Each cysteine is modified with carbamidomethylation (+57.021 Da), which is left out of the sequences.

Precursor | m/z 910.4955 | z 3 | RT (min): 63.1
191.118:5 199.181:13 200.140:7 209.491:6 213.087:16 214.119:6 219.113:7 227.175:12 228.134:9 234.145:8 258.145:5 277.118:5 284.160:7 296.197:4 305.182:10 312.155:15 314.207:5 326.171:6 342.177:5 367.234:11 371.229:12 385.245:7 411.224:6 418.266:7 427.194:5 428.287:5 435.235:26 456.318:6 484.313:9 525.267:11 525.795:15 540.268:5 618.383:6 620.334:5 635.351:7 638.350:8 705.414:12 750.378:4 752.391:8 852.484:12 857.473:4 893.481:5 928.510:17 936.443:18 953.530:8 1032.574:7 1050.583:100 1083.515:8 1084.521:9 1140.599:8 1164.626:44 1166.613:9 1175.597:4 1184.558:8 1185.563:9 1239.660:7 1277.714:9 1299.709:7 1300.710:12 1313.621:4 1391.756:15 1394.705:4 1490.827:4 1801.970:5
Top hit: ILSAVSANTAPDVVNLNPTFSSLLASK (99%)
Modified residues: none; Elemental formula: C121H201N31O40; Monoisotopic mass: 2728.4647 Da; Precursor mass error: -0.0 ppm; Matched intensity: 71%; Cleavages seen: 19 of 26; Protein match: SrrA (srrA, P73325); Order not fixed by the main ion series: S6-T9, P11-D12, S22-L23, S26-K27
Annotated peaks:
ion	m/z
y10+	1050.583
y11+	1164.626
b10+	928.510
int PD	213.087
y13+	1391.756
y10++	525.795
int PDV	312.155
a2+	199.181
int LSAV	371.229
b2+	227.175
y8+	852.484
y7+	705.414
int PDVVN	525.267
b4-H2O+	367.234
y3+	305.182
y12+	1277.714
b5+	484.313
int NL	228.134
y9+	953.530
b12+	1140.599
int PDVVNL	638.350
y2+	234.145
y4+	418.266
b4+	385.245
y10-H2O+	1032.574
int NL-CO	200.140
b13+	1239.660
int VN	214.119
int PDVV	411.224
a5+	456.318
y6+	618.383
int NLN	342.177
b3+	314.207
y17+	1801.970
int SAV	258.145
y14+	1490.827
b3-H2O+	296.197
b9+	857.473

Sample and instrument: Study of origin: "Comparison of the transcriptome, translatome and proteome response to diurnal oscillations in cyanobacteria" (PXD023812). The sample analysed here came from Synechocystis sp. PCC 6803 substr. GT-I. The sample: strain: PCC 6803 substrain GT-I; material: cells; medium: BG-11; setting: turbidostat photobioreactor, artificial day-night light regime, 7% CO2. Cleaved with trypsin. Acquisition details: instrument Q Exactive HF, fragmentation HCD.